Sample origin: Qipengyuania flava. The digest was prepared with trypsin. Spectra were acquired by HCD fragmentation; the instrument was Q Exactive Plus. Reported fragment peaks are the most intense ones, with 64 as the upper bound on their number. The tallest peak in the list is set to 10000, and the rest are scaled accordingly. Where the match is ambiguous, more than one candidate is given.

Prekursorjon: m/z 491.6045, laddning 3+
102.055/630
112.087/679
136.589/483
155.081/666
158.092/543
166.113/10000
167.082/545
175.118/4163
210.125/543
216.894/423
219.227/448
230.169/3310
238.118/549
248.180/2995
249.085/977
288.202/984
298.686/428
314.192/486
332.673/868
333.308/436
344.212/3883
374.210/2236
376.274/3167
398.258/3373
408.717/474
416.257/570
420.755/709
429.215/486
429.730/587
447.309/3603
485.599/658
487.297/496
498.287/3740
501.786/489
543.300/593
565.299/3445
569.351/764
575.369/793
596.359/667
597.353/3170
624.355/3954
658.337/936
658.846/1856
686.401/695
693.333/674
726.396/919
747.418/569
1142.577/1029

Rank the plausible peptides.
[TMT6plex]-NPGVETSLDRR
How sure: almost certain
Also possible: nothing close

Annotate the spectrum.
166.11  y2++
175.12  y1
344.21  b1
498.29  b3
565.30  y10++
230.17  whole tag
597.35  b4
374.21  y6++
1142.58  b9
726.40  b5
112.09  imm. R-NH3
155.08  int(PG)
485.60  prec-H2O+++
102.06  imm. E
158.09  y1-NH3
429.22  y3-NH3
314.19  y2-NH3

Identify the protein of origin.
TonB-dependent receptor-like beta-barrel domain-containing protein (D0Y83_07740, A0A5P6ND99), residues 417 to 427; it is shared, with other genes numbering 1.

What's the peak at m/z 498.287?
m/z 498.287 is identified as b3, representing the first 3 residues (NPG), charge 1+.

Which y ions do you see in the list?
y1, y2, y6 and y10.

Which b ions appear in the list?
b1, b3, b4, b5 and b9.